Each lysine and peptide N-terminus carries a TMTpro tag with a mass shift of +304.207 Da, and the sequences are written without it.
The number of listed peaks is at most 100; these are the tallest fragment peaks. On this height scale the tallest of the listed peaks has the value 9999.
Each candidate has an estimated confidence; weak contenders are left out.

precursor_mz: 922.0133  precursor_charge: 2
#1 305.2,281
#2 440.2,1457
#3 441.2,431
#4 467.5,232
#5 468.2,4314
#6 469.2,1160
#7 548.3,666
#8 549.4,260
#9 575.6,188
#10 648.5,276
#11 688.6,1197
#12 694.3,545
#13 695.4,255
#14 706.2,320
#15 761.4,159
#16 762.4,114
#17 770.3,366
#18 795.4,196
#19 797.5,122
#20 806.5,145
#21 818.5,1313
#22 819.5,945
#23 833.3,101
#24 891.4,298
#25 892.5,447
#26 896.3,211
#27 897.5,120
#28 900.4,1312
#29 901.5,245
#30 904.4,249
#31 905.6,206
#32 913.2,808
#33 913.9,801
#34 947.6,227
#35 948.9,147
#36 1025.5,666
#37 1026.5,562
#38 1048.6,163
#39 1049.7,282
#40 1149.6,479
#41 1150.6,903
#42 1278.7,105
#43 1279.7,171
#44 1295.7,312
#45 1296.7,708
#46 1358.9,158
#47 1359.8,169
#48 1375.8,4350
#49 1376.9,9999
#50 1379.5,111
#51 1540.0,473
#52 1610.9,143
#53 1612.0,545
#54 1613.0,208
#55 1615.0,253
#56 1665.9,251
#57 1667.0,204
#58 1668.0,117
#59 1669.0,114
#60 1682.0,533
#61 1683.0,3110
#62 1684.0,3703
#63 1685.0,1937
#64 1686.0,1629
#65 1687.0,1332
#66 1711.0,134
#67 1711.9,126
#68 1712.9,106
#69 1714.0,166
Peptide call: YPETTEGGRPK
Assignment confidence: very high
Error: -0.7 ppm | Intensity explained: 36% | Bonds covered: 7 of 10 | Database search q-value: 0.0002 | Protein's organism: Mus musculus | Observed mass: 1842.012 Da
Peaks accounted for: {"y(2)": 548.3, "y(4)": 761.4, "y(5)": 818.5, "y(6)": 947.6, "y(8)": 1149.6, "y(10)": 1375.8, "y(10)^2": 688.6, "b(1)": 468.2, "b(3)": 694.3, "b(4)": 795.4, "b(5)": 896.3, "b(6)": 1025.5, "b(9)": 1295.7, "b(9)^2": 648.5, "a(1)": 440.2, "parent-H2O^2": 913.2, "parent-NH3^2": 913.9, "b(1)+i": 469.2, "y(2)+i": 549.4, "b(3)+i": 695.4}

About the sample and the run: Biological source: Mus musculus. The sample: strain: E14 embryonic stem cells, DPY30-mAID; material: cells; extract: immunoprecipitate; mixed conditions: vehicle (DMSO) 0 h and auxin 8 h; anti-RNA polymerase II and IgG control pull-downs. Protease for the digest: trypsin. Recorded with CID fragmentation (instrument: Orbitrap Fusion Lumos). Fragments were measured at unit resolution, so match them within 0.5 m/z.